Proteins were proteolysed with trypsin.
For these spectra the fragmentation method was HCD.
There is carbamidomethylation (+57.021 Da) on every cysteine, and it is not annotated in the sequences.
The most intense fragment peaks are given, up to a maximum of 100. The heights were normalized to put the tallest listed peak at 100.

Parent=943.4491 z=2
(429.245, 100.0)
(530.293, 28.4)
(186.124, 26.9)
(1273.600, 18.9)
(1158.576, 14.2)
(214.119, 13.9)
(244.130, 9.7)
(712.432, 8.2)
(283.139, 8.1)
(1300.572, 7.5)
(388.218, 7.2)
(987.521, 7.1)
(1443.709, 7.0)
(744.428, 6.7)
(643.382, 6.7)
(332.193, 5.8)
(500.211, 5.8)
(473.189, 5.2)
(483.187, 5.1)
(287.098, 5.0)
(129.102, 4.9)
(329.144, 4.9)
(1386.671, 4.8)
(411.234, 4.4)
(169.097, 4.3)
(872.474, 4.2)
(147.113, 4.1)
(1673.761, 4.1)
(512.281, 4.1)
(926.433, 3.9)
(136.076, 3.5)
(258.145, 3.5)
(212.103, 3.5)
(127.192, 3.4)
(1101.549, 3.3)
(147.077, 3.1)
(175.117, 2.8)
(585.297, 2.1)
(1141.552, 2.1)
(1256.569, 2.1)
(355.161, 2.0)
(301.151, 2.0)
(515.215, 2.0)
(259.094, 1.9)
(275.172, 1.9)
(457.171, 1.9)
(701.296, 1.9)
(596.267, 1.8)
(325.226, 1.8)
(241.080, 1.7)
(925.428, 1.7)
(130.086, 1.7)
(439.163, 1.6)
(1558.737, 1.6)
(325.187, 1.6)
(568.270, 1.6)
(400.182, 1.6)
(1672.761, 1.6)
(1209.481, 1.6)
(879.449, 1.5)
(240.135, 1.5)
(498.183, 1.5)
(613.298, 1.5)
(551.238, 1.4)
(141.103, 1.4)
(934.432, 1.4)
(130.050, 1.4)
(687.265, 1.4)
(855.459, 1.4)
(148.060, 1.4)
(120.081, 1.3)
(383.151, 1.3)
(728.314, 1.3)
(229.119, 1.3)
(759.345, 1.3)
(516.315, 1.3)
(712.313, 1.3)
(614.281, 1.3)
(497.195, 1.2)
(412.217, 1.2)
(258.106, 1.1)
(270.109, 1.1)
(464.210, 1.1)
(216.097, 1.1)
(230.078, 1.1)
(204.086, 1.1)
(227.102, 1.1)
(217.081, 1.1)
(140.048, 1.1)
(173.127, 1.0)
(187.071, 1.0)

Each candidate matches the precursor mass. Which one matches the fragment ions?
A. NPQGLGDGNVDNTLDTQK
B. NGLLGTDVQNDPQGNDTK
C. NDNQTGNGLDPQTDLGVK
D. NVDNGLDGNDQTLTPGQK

(D)
The matched b and y ions number 4 for A, 1 for B, 2 for C and 20 for D.

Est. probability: 0.99
Ions assigned:
147.113  y1+
275.172  y2+
332.193  y3+
429.245  y4+
530.293  y5+
643.382  y6+
744.428  y7+
872.474  y8+
987.521  y9+
1101.549  y10+
1158.576  y11+
1273.600  y12+
1386.671  y13+
1443.709  y14+
1672.761  y16+
214.119  b2+
329.144  b3+
500.211  b5+
613.298  b6+
728.314  b7+
129.102  y1-H2O+
130.086  y1-NH3+
258.145  y2-NH3+
411.234  y4-H2O+
412.217  y4-NH3+
512.281  y5-H2O+
855.459  y8-NH3+
1141.552  y11-NH3+
1256.569  y12-NH3+
483.187  b5-NH3+
596.267  b6-NH3+
186.124  a2+
301.151  a3+
585.297  a6+
934.432  precursor-H2O++
229.119  internal LD
230.078  internal DN
283.139  internal PGQ
287.098  internal DNG
400.182  internal DNGL